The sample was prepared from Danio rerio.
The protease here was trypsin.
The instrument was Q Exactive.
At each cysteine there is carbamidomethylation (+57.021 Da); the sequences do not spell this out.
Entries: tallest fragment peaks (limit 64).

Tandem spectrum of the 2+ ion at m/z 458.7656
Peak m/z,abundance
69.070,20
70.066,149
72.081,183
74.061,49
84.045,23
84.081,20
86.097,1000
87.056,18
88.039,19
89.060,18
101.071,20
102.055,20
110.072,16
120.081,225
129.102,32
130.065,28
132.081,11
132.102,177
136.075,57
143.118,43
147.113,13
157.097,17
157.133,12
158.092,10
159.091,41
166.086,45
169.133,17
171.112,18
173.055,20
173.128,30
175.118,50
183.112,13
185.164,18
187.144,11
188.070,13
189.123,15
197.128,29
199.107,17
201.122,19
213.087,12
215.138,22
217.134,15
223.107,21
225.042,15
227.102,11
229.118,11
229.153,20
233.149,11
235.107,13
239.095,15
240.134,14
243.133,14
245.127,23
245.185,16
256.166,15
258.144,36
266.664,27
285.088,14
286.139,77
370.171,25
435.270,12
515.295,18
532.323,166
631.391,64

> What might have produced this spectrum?
1) DGIVPFLR 0.95

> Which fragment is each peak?
70.07: imm P, 72.08: imm V, 86.10: imm L/I, 88.04: a1, 120.08: imm F, 143.12: int GI-CO, 158.09: y1-NH3, 169.13: int VP-CO, 171.11: int GI, 173.06: b2, 175.12: y1, 197.13: int VP, 217.13: int PF-CO, 245.13: int PF, 258.14: a3, 266.66: y4(2+), 286.14: b3, 435.27: y3, 515.30: y4-NH3, 532.32: y4, 631.39: y5

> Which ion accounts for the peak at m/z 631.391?
That's y5 at m/z 631.391, in other words the last 5 residues (VPFLR), charge 1+.

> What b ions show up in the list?
b2 and b3.

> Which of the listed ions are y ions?
y1, y3, y4 and y5.